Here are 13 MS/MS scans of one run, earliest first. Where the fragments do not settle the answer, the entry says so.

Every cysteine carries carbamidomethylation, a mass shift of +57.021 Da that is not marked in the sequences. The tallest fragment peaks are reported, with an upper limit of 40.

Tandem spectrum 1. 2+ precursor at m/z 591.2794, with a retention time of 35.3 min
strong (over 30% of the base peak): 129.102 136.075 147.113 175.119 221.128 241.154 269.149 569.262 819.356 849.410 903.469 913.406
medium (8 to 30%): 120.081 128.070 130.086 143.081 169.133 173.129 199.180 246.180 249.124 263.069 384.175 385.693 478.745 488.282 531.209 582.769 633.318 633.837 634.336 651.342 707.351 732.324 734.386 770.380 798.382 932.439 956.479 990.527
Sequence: (+26)-LEDM(ox)YNQVK (good, 85%) or something unlisted (speculative, 15%)
Bond coverage: 6 of 8
Labelled peaks:
y1-H2O 129.10
a2 241.15
y7-CH4SO 849.41
y1 147.11
Y immonium 136.08
y7 913.41
b2 269.15
y1-NH3 130.09
b3 384.18
b4 531.21
y5 651.34
y2 246.18
p-NH3^2+ 582.77
y4 488.28
y6-CH4SO 734.39
y6 798.38

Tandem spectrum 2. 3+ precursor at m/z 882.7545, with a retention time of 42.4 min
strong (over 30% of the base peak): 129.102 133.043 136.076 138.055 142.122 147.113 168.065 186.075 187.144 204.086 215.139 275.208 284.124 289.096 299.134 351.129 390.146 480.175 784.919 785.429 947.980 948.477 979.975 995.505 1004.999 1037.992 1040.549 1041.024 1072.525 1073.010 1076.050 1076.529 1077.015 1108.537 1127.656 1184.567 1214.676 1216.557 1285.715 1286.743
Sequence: ITGCAANSGMNIAVM(diox)KNGVNM(ox)FAVK (speculative, 35%) or something unlisted (fair, 65%)
Labelled peaks:
y1-H2O 129.10
a2 187.14
b2 215.14
y1 147.11
C(cam) immonium 133.04
y18-CH4SO^2+ isotope 948.48
y20^2+ 1072.53
y23-CH4SO^2+ 1184.57
y18-CH4SO^2+ 947.98
y9 995.51
y18^2+ 979.98
y23^2+ 1216.56

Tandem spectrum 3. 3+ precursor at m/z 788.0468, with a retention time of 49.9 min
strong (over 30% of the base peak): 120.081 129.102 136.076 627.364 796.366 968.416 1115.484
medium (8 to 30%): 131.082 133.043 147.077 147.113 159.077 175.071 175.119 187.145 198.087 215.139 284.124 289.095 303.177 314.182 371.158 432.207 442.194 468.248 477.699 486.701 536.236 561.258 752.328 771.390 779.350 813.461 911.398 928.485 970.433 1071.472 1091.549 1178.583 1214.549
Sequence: EYH(ox)QGHFGVISYDSVPQINR (speculative, 20%) or EYHQGH(ox)FGVISYDSVPQINR (speculative, 20%) or something unlisted (tentative, 60%)
The peaks do not settle the modification site.
Labelled peaks, assuming the first:
y5 627.36
Y immonium 136.08
F immonium 120.08
y10 1178.58
y7 813.46
y1 175.12
y5^2+ 314.18
b9^2+ 536.24
y8 928.49
b8^2+ 486.70
b9 1071.47
y9 1091.55
b8-H2O^2+ 477.70

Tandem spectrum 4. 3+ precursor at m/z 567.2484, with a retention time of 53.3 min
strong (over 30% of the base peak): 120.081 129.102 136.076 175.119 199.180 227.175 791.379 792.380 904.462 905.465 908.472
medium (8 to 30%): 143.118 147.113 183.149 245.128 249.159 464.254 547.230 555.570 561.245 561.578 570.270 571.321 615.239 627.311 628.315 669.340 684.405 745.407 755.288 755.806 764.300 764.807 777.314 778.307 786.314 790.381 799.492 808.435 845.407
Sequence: KFEDGLSTDVYTMR + a calcium ion in place of two protons (+37.947 Da) (site open) (tentative, 40%) or something unlisted (tentative, 60%)
Labelled peaks:
Y immonium 136.08
y1 175.12
F immonium 120.08
p-NH3^3+ 561.58
y5 669.34
y4 570.27
p-H2O^3+ 561.25
y13^2+ 786.31
y13-H2O^2+ 777.31

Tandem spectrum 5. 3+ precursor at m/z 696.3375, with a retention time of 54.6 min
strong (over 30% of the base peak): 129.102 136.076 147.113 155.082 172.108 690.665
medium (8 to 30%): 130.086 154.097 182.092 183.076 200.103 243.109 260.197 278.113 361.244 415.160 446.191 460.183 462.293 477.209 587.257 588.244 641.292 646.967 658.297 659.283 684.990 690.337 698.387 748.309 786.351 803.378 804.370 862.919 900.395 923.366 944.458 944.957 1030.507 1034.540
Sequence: QAYNQAQNINTDEITTLK, carrying a sodium ion in place of a proton (+21.982 Da) at an undetermined site (tentative, 40%) or something unlisted (tentative, 60%)
Labelled peaks:
Y immonium 136.08
y1 147.11
p-NH3^3+ 690.67
y1-H2O 129.10
a2 172.11
y1-NH3 130.09
b2 200.10
p-H2O^3+ 690.34
y2 260.20
b2-H2O 182.09
b5-NH3 588.24
y4 462.29
b8-H2O 900.40
internal YN 278.11
y16^2+ isotope 944.96
y3 361.24
b4-NH3 460.18
b6-NH3 659.28
b2-NH3 183.08
b4 477.21
b7-H2O 786.35
b6-H2O 658.30
internal NQ 243.11
b5-H2O 587.26
y16^2+ 944.46
b7 804.37
y15^2+ 862.92

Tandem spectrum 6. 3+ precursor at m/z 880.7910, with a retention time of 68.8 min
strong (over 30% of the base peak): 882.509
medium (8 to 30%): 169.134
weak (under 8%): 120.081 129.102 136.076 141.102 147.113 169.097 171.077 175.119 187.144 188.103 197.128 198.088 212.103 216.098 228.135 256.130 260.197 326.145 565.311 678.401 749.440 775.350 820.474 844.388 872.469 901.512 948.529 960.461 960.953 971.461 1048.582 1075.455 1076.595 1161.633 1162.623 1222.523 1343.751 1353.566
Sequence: GAVIQCVN(deam)QPAASPAVQQAAIQVYR (tentative, 40%) or GAVIQ(deam)CVNQPAASPAVQQAAIQVYR (speculative, 25%) or GAVIQCVNQ(deam)PAASPAVQQAAIQVYR (speculative, 25%)
The peaks do not settle the modification site.
Labelled peaks, assuming the first:
Y immonium 136.08
y7 820.47
y9 1076.60
y8 948.53
y1 175.12
b3 228.14
y6 749.44
y12 1343.75
y4 565.31
b9 971.46
y5 678.40

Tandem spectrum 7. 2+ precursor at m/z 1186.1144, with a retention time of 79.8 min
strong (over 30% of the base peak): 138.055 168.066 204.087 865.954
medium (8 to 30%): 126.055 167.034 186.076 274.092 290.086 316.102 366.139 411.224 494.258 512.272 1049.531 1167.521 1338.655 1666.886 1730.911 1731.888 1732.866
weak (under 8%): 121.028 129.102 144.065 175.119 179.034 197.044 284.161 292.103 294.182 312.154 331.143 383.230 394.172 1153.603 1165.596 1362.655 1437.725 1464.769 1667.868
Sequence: NTIM(ox)EVTTSLVSQYKDQLQR as its M+1 isotope (tentative, 55%) or N(deam)TIM(ox)EVTTSLVSQYKDQLQR (speculative, 5%) or something unlisted (tentative, 40%)
Either deamidation, or the instrument picked a heavier isotope.
Labelled peaks, assuming the first:
y14 1666.89
y12 1464.77
p-CH4SO^2+ 1153.60
y9 1165.60
b3-NH3 312.15
y1 175.12

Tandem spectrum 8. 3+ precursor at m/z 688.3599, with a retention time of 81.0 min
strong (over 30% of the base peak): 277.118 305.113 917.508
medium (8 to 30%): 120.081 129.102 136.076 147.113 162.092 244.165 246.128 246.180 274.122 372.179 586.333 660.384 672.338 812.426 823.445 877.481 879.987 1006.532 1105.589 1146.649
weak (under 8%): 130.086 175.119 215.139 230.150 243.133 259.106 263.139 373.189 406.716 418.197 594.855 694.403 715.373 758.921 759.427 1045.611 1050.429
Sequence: (+26)-DYIEELQTKPEFQAVVK (good, 85%) or something unlisted (speculative, 15%)
Bond coverage: 9 of 16
Labelled peaks:
a2 277.12
b2 305.11
y8 917.51
y1-H2O 129.10
Y immonium 136.08
y1 147.11
y14^2+ 823.45
y15^2+ 879.99
F immonium 120.08
internal IEE 372.18
y2 246.18
internal PEFQAV 672.34
y10 1146.65
y13^2+ isotope 759.43
y1-NH3 130.09
y9 1045.61
internal TK 230.15
y12^2+ 694.40
y13^2+ 758.92
internal IE 243.13
internal IE-CO 215.14
b3 418.20

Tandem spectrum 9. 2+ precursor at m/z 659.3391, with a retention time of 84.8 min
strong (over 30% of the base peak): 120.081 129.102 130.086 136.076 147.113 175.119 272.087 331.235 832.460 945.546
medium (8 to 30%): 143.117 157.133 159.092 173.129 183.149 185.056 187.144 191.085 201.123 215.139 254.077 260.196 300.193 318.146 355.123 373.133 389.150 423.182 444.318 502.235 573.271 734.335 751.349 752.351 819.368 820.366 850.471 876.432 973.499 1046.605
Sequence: (ac)-DNTIDCIIAIK (fair, 80%) or something unlisted (speculative, 20%)
Labelled peaks:
y1-H2O 129.10
y7 832.46
y1 147.11
y1-NH3 130.09
y8 945.55
y3 331.24
b2 272.09
b3-H2O 355.12
b3 373.13
y2 260.20
y4 444.32
internal IDC 389.15
b2-H2O 254.08
internal IDCI 502.24

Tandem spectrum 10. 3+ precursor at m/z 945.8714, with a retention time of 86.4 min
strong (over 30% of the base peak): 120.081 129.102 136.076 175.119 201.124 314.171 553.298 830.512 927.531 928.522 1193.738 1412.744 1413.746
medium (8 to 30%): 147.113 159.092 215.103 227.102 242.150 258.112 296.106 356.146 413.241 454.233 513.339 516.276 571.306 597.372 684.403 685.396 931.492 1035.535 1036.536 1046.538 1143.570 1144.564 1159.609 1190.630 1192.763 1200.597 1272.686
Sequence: DIPINHNLELIQELPVQN(deam)LKPAVVK (tentative, 55%) or DIPINHNLELIQELPVQ(deam)NLKPAVVK (speculative, 35%) or something unlisted (speculative, 10%)
The peaks do not settle the modification site.
Labelled peaks, assuming the first:
y11 1193.74
y1-H2O 129.10
b5 553.30
a2 201.12
y11^2+ 597.37
y1 147.11
b10 1159.61
b10-H2O^2+ 571.31
y5 513.34
b11 1272.69
b9 1046.54

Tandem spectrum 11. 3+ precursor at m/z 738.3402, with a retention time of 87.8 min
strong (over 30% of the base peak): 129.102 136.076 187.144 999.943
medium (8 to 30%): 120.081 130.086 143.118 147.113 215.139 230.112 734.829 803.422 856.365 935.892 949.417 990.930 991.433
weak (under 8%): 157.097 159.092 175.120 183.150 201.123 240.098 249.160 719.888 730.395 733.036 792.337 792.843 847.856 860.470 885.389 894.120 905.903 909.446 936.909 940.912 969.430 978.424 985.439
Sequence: TLTSVQDFNLFSSEAYGPAK, carrying a calcium ion in place of two protons (+37.947 Da) at an undetermined site (tentative, 40%) or something unlisted (tentative, 60%)
Labelled peaks:
a2 187.14
Y immonium 136.08
y1-H2O 129.10
y18^2+ 999.94
F immonium 120.08
b2 215.14
y17^2+ 949.42
y1 147.11
y18-NH3^2+ 991.43
y1-NH3 130.09
y18-H2O^2+ 990.93
y15^2+ 856.37
y16^2+ 905.90
y14^2+ isotope 792.84
y2-NH3 201.12
y17-NH3^2+ 940.91
y14^2+ 792.34
y15-NH3^2+ 847.86

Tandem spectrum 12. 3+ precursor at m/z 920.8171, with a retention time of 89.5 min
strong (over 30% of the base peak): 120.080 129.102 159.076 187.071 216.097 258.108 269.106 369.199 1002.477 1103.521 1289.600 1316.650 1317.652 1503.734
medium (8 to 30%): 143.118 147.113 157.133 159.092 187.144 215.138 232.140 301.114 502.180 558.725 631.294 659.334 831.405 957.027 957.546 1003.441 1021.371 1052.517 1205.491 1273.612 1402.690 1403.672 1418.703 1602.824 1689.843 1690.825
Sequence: unidentified

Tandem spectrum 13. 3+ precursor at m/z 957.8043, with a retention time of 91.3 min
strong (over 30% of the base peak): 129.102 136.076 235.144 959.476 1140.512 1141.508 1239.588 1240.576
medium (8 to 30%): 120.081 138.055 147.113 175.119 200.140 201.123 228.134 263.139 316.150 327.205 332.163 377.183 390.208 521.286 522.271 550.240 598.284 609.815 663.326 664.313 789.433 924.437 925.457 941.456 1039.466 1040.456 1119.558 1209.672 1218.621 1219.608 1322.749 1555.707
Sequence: HALQ(deam)APGINTDVVTDVVTDNFLCTGGR (fair, 65%) or HALQAPGIN(deam)TDVVTDVVTDNFLCTGGR (speculative, 10%) or something unlisted (speculative, 25%)
The peaks do not settle the modification site.
Labelled peaks, assuming the first:
y10 isotope 1141.51
y10 1140.51
y11 1239.59
b11 1119.56
F immonium 120.08
b5 522.27
b12 1218.62
y6^2+ 332.16
y5 550.24
y1 175.12
b8 789.43
y6 663.33
y8 924.44
y17-H2O^2+ 925.46
internal TDV 316.15
y9 1039.47
b12^2+ 609.82
internal PGINTD 598.28
y4 390.21

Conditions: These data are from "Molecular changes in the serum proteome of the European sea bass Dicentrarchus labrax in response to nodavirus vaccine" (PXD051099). Organism of origin: Dicentrarchus labrax. Recorded for this sample: material: blood serum. The digestion used trypsin. Analysis was carried out on Orbitrap Exploris 480.